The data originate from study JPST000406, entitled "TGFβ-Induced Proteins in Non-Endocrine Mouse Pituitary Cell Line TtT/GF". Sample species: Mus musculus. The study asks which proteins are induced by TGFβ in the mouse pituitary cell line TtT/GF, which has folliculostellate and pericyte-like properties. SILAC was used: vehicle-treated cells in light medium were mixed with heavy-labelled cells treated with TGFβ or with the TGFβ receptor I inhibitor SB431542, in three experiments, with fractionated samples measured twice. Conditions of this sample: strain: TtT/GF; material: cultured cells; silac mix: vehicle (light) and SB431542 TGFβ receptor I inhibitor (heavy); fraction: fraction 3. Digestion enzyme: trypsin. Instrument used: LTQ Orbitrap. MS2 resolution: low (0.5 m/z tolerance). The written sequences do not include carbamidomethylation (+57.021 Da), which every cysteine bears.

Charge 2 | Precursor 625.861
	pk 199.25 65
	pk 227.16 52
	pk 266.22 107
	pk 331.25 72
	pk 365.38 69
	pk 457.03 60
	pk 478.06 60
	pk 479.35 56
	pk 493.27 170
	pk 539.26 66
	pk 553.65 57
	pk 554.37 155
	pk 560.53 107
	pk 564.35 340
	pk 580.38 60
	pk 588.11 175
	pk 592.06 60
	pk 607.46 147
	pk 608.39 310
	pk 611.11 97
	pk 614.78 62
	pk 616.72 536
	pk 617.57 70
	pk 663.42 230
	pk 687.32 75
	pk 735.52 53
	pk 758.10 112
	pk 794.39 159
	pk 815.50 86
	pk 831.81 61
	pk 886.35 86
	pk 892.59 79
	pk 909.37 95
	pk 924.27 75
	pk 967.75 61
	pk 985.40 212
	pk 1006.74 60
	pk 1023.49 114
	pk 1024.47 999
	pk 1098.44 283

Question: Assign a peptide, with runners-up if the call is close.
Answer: LIDDMVAQVLK(+6)
Match probability: 0.99

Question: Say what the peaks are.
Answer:
199.25  a2
227.16  b2
266.22  y2
365.38  y3
457.03  b4
493.27  y4
564.35  y5
588.11  b5
616.72  prec-H2O 2+
663.42  y6
687.32  b6
758.10  b7
794.39  y7
886.35  b8
892.59  y8-NH3
909.37  y8
985.40  b9
1024.47  y9
1098.44  b10

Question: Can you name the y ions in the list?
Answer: y2, y3, y4, y5, y6, y7, y8 and y9.